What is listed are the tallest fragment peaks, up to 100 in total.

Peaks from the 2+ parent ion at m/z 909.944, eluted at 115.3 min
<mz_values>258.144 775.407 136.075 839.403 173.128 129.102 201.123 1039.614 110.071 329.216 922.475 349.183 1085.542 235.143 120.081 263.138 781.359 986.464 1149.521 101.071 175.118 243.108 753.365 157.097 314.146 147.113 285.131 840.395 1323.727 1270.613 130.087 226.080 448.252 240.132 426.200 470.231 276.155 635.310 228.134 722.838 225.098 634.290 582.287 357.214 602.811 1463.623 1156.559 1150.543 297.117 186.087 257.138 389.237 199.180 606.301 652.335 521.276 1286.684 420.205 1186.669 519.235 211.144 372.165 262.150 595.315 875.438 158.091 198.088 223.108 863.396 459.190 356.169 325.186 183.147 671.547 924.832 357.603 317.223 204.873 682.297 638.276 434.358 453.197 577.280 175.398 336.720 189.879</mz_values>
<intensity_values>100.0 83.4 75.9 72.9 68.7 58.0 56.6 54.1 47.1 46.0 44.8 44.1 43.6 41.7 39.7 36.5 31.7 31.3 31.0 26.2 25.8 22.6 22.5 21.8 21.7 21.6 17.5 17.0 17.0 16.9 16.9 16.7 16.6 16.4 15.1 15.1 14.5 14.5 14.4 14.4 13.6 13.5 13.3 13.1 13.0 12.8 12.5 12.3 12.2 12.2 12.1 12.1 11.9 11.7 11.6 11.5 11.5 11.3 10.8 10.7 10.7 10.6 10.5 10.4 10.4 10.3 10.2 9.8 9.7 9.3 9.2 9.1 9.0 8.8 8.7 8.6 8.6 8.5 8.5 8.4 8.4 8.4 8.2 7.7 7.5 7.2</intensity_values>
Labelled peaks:
m/z 175.12: y1 +R
m/z 262.15: y2 +S
m/z 349.18: y3 +S
m/z 448.25: y4 +V
m/z 595.32: y5 +F
m/z 839.40: y7 +PM(ox)
m/z 986.46: y8 +F
m/z 1149.52: y9 +Y
m/z 201.12: b2 +SI
m/z 258.14: b3 +G
m/z 357.21: b4 +V
m/z 158.09: y1-NH3
m/z 775.41: y7-CH4SO
m/z 922.48: y8-CH4SO
m/z 1085.54: y9-CH4SO
m/z 1270.61: y11-CH4SO
m/z 722.84: y12-H2O^2+
m/z 240.13: b3-H2O
m/z 582.29: b6-NH3
m/z 652.34: b7-H2O
m/z 173.13: a2
m/z 329.22: a4
m/z 314.15: internal-QNA
m/z 101.07: immonium Q
m/z 120.08: immonium F
m/z 136.08: immonium Y
Peptide candidates: {"SIGVQNAYFPM(ox)FVSSR": "99%"}
Formula: C82H123N21O24S
Calculated monoisotopic mass: 1817.8771 Da
Share of listed intensity explained: 50%
Bonds covered: 11 of 15
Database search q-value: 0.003
From protein: proline--tRNA ligase (DASC09_036560, A0AAV5QP41)
Precursor neutral mass: 1817.873 Da

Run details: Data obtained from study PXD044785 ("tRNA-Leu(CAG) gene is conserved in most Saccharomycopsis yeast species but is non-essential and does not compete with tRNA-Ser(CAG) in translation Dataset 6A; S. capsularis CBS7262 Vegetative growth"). Organism(s): Saccharomycopsis capsularis. Sample details: strain: CBS7262; material: cells; time: vegetative growth, 3 days; medium: YPD agar. Digestion: trypsin. The spectra come from Q Exactive, and fragmentation was by HCD.